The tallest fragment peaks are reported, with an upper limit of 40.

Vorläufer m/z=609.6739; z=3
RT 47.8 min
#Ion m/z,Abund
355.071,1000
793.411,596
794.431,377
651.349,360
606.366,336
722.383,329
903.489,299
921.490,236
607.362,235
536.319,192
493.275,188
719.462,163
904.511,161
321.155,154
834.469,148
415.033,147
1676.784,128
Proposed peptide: HIIELIDSLAADVVYR - 0.99
Precursor mass error: +3.3 ppm
Intensity explained: 56%
Neutral mass: 1826.000 Da
Order taken from the database: H1-E4, I6-D7, V13-R16
Peak labels:
y2-NH3 321.155
b4 493.275
y4 536.319
b5 606.366
y5 651.349
y6 722.383
y7 793.411
b7 834.469
b8-H2O 903.489
b8 921.490

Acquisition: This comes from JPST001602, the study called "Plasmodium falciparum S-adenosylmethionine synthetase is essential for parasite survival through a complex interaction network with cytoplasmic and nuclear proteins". Recorded for this sample: organism: Plasmodium falciparum; strain: NF54; extract: streptavidin pull-down of biotinylated proteins; method: nanoLC-MS/MS Orbitrap Exploris 480 DDA positive mode. Protein digestion was performed with trypsin. Fragmentation technique: HCD.